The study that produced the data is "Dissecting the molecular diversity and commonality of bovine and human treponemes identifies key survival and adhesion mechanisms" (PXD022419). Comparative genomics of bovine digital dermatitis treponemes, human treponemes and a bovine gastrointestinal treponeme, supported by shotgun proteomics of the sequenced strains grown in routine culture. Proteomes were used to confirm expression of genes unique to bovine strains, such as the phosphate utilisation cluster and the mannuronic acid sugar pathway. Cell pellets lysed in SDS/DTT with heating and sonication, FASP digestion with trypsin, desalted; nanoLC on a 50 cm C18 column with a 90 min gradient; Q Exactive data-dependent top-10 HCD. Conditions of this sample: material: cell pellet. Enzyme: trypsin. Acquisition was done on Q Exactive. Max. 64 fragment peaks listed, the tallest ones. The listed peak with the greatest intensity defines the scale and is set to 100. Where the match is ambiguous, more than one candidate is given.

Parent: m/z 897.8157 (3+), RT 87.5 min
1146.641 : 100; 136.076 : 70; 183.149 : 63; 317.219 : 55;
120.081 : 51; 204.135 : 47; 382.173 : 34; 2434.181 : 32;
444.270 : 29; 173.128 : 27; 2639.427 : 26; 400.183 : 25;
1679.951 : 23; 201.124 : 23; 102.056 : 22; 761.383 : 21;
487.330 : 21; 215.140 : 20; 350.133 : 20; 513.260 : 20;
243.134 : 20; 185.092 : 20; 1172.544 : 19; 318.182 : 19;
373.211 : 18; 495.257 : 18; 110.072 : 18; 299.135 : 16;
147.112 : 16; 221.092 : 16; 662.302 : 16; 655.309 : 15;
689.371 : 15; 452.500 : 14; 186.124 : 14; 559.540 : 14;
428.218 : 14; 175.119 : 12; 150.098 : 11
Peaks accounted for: y1 +K 147.112; y2 +G 204.135; y3 +I 317.219; y5 +GI 487.330; y11 1146.641; b2 +YG 221.092; b3 +E 350.133; b6 +LQA 662.302; b7 +V 761.383; y2-H2O 186.124; b11-H2O 1172.544; internal-IS-CO 173.128; internal-PS 185.092; internal-IS 201.124; internal-TI 215.140; internal-EL 243.134; internal-PSN 299.135; internal-IFG 318.182; internal-AVDN 400.183; imm(E) 102.056; imm(F) 120.081; imm(Y) 136.076
Top candidate: YGELQAVDNISLEIPSNTIFGIIGK, 0.90
Formula: C122H195N29O39 | Share of listed intensity explained: 64% | Backbone bonds with an ion: 9 of 24 | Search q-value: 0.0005 | Source protein: ABC transporter domain-containing protein (HMPREF9195_00534, A0AA87NTI2) | Protein positions: 11-35 | Observed mass: 2690.425 Da | Residues whose order the peaks leave open: Y1-G2, L4-A6, D8-I14, P15-F20, G21-I22